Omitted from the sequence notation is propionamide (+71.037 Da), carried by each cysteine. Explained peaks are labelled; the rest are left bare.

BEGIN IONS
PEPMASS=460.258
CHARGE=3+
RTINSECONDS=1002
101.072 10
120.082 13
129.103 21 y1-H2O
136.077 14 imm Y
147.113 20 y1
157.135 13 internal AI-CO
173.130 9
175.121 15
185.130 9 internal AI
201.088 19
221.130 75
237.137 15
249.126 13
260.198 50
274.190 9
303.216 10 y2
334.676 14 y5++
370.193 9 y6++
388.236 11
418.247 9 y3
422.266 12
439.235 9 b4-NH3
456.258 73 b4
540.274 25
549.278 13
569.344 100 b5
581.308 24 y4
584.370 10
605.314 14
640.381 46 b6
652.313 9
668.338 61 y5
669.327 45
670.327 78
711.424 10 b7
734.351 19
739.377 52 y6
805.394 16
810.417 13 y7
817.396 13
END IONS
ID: RAIDLAASYDRK
Conf.: 90%
Molecular formula: C59H99N19O19
Matched intensity: 51%
Backbone bonds with an ion: 8 of 11
Residues the ladder does not order: R1-D4

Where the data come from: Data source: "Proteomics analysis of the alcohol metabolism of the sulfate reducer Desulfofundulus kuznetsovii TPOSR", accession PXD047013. organism=Desulfofundulus sp. TPOSR. The digesting enzyme was trypsin. Instrument: Orbitrap Exploris 480 (fragmentation by HCD).